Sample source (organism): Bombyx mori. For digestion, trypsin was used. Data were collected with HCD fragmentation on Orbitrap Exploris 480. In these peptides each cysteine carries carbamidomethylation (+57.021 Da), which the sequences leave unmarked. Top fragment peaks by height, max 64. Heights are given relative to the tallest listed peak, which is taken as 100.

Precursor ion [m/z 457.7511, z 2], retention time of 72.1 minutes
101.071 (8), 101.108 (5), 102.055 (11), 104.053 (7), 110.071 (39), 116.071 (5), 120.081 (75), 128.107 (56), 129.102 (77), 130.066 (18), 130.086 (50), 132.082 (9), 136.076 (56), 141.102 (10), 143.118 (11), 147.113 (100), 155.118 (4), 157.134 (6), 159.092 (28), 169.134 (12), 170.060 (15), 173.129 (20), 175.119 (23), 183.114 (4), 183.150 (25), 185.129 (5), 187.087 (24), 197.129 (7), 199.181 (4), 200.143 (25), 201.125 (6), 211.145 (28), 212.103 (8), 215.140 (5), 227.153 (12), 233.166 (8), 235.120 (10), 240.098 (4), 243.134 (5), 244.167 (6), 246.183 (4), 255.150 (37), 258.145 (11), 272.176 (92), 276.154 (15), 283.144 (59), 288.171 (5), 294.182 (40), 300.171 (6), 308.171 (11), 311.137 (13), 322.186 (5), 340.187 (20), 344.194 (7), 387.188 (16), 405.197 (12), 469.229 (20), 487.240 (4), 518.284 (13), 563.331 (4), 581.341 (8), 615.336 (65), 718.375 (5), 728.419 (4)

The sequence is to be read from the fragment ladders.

The precursor appears at m/z 457.7511 with charge 2+; its neutral mass is 913.488 Da.

y-ion ladder, read starting at the C-terminus, from H2O plus a proton (19.018):
y1 147.113: +128.095 = K
y2 276.154: +129.041 = E
y3 405.197: +129.043 = E
y4 518.284: +113.087 = L/I
y5 615.336: +97.052 = P
y6 728.419: +113.083 = L/I
Subtract the last y ion from the whole peptide (MH+): 186.08 = W

We match the spectrum to WIPLEEK, calculated mass 913.491 Da. The masses do not tell L from I, so that choice is not read from the ladders.

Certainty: high
Peak assignments: 147.113 = y1 +K | 276.154 = y2 +E | 405.197 = y3 +E | 518.284 = y4 +L | 615.336 = y5 +P | 308.171 = y5^2 | 728.419 = y6 +I | 300.171 = b2 +WI | 129.102 = y1-18 | 130.086 = y1-17 | 258.145 = y2-18 | 387.188 = y3-18 | 272.176 = a2 | 340.187 = int(PLE) | 469.229 = int(PLEE) | 101.108 = imm(K) | 102.055 = imm(E) | 159.092 = imm(W)